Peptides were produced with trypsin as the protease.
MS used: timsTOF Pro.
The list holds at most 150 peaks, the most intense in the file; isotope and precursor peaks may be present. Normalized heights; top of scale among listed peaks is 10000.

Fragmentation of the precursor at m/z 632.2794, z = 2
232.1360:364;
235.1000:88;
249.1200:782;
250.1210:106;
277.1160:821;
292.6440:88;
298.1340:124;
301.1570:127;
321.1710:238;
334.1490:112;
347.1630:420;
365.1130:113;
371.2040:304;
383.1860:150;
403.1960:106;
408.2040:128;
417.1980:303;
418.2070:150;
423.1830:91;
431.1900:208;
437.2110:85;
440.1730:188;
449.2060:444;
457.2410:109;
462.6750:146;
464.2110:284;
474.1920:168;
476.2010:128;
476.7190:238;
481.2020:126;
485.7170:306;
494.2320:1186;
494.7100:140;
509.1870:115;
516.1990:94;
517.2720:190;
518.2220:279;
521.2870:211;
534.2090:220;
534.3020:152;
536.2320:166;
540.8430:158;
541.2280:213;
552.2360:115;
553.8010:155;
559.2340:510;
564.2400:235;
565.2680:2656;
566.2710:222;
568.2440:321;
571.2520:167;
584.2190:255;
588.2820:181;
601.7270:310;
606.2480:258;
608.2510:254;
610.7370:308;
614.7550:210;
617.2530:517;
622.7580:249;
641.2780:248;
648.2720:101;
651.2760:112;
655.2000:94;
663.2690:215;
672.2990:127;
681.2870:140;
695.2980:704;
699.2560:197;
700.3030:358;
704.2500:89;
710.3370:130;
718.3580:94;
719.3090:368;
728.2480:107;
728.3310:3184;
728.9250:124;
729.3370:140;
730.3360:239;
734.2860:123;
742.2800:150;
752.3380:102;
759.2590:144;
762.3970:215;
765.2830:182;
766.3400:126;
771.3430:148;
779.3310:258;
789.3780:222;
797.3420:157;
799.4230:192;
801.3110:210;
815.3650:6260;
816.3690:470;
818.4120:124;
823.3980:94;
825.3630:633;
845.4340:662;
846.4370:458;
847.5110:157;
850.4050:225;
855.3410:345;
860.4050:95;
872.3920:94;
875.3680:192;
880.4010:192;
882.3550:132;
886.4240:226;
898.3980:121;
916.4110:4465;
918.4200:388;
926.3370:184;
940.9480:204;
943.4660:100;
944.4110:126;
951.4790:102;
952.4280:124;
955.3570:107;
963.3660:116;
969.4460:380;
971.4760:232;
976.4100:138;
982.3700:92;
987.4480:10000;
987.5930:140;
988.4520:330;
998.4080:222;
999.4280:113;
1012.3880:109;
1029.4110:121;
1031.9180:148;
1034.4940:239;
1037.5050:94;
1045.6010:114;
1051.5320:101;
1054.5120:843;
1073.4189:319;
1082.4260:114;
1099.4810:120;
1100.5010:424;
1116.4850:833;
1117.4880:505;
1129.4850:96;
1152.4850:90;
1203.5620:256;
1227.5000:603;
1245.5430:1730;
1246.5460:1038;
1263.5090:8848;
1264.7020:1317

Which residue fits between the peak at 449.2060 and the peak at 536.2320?
The distance between the peaks is 87.0260, which fits the residue mass of serine (S), 87.0320.

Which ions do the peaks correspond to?
232.1360 (y_2); 347.1630 (y_3); 494.2320 (y_4); 565.2680 (y_5); 728.3310 (y_6); 815.3650 (y_7); 916.4110 (y_8); 987.4480 (y_9); 1116.4850 (y_10); 277.1160 (b_2); 449.2060 (b_4); 536.2320 (b_5); 797.3420 (y_7-H2O); 898.3980 (y_8-H2O); 969.4460 (y_9-H2O); 485.7170 (y_9-NH3^2); 431.1900 (b_4-H2O); 518.2220 (b_5-H2O); 681.2870 (b_6-H2O); 249.1200 (a_2); 423.1830 (int(ATSY)); 250.1210 (a_2 iso1); 566.2710 (y_5 iso1); 729.3370 (y_6 iso1); 816.3690 (y_7 iso1); 988.4520 (y_9 iso1); 1117.4880 (y_10 iso1)

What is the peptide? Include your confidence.
FEATSYAFDGR
Assignment confidence: very strong
Not ruled out: -

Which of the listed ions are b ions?
b2, b4 and b5.

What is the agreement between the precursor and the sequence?
The calculated m/z is 632.2857, so the error is -9.9 ppm.